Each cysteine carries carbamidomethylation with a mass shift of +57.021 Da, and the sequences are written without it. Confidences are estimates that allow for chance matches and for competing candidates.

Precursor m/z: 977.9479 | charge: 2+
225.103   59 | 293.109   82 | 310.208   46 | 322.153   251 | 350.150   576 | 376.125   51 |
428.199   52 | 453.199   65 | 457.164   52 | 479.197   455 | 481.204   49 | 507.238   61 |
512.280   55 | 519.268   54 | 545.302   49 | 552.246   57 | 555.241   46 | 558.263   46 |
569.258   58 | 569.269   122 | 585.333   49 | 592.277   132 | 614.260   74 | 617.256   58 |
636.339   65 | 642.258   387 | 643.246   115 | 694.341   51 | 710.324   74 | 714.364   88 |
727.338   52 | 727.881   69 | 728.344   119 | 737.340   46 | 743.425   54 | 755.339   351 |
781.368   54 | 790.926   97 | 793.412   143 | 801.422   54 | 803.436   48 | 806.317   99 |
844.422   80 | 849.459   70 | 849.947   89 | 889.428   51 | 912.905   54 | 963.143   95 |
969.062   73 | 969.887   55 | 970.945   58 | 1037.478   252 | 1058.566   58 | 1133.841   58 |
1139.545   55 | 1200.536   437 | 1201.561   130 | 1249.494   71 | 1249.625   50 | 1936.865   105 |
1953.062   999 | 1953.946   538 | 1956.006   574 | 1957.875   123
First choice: YWEYIYEDSM[Oxidation]DLIAK
Confidence in the match: 99%
Next best: -
Modified residues: oxidation on M10
Formula: C91H127N17O29S
Precursor mass error: +5.4 ppm
Bond coverage: 7 of 14
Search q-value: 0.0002
Assigned peaks: a2 322.153 | b2 350.150 | b3 479.197 | int. EYIY 569.258 | int. WEYI 592.277 | a4 614.260 | b4 642.258 | b5-H2O 737.340 | b5 755.339 | y7 793.412 | y9 1037.478 | y10 1200.536 | b9 1249.494 | y11-CH4SO 1249.625

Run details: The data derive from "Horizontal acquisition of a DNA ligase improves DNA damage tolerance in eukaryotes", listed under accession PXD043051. Species: Adineta vaga. Experimental condition: material: whole animal soluble protein extract. The proteins underwent trypsin digestion. Spectra from timsTOF Pro.